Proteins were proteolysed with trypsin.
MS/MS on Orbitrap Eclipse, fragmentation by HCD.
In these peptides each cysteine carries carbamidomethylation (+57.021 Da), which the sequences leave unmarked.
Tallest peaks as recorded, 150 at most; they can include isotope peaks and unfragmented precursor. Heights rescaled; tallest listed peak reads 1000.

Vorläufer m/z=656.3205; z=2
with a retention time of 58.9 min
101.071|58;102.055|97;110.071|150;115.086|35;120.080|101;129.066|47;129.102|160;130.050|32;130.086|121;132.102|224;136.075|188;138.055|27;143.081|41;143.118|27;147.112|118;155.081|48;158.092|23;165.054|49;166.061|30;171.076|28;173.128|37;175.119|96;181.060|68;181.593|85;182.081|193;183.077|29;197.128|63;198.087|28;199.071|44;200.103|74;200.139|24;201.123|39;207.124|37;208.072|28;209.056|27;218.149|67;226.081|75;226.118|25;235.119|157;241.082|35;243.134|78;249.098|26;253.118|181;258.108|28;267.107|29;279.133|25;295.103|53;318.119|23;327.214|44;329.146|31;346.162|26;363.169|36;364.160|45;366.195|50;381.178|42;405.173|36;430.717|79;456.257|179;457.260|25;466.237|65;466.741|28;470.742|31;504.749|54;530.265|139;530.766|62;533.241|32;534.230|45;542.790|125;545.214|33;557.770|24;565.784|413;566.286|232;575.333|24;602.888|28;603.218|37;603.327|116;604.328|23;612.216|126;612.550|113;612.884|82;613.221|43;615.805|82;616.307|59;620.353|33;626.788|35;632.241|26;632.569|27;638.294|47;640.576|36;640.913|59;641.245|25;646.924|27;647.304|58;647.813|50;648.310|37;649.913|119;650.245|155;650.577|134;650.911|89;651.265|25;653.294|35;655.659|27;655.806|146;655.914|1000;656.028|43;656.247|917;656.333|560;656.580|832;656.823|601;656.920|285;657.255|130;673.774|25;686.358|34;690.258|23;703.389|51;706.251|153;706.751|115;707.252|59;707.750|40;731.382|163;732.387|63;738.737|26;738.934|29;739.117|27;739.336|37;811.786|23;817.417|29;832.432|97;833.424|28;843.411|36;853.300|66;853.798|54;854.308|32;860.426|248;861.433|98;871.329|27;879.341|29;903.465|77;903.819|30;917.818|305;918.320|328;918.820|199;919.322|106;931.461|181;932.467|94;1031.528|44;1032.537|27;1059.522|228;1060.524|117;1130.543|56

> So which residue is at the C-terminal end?
Residue: tyrosine (Y).

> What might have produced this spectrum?
RAVEFQEAQAY
Est. probability: 99%

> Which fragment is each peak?
101.071,imm Q
102.055,imm E
120.080,imm F
136.075,imm Y
182.081,y1
253.118,y2
327.214,b3
329.146,internal QEA
363.169,y3-H2O
366.195,b6^2+
381.178,y3
430.717,b7^2+
456.257,b4
457.260,b4 isotope
466.237,b8^2+
466.741,b8^2+ isotope
530.265,b9^2+
530.766,b9^2+ isotope
565.784,b10^2+
566.286,b10^2+ isotope
575.333,a5
603.327,b5
604.328,b5 isotope
647.813,p-NH3^2+
648.310,p-NH3^2+ isotope
703.389,a6
731.382,b6
732.387,b6 isotope
832.432,a7
860.426,b7
861.433,b7 isotope
903.465,a8
931.461,b8
932.467,b8 isotope
1031.528,a9
1032.537,a9 isotope
1059.522,b9
1060.524,b9 isotope

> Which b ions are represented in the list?
b3, b4, b5, b6, b7, b8, b9 and b10.